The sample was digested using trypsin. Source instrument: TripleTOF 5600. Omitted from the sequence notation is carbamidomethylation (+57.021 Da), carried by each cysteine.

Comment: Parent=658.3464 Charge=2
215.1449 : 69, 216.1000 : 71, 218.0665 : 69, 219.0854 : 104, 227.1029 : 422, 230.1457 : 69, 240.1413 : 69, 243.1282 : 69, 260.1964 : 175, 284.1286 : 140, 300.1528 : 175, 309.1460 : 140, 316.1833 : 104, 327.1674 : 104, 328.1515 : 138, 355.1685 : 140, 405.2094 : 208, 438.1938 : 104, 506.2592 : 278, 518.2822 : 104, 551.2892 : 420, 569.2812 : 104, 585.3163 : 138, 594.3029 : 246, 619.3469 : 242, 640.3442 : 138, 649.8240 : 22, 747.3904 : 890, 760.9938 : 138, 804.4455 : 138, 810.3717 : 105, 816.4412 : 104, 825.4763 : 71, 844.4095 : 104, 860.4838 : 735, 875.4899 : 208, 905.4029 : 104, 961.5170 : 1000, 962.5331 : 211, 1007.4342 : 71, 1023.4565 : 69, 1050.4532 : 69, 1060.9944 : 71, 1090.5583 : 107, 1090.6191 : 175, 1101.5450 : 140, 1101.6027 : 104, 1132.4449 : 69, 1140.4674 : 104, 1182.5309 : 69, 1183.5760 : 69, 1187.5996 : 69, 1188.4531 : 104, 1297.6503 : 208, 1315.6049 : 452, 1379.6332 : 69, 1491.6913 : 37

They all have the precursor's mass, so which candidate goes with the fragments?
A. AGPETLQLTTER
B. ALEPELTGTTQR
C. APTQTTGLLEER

(A)

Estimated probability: 99%
Peak assignments:
- 405.21: y3
- 506.26: y4
- 619.35: y5
- 747.39: y6
- 860.48: y7
- 961.52: y8
- 1090.56: y9
- 585.32: y10-H2O++
- 438.19: b5-H2O
- 551.29: b6-H2O
- 649.82: precursor-NH3++
- 227.10: internal PE
- 328.15: internal PET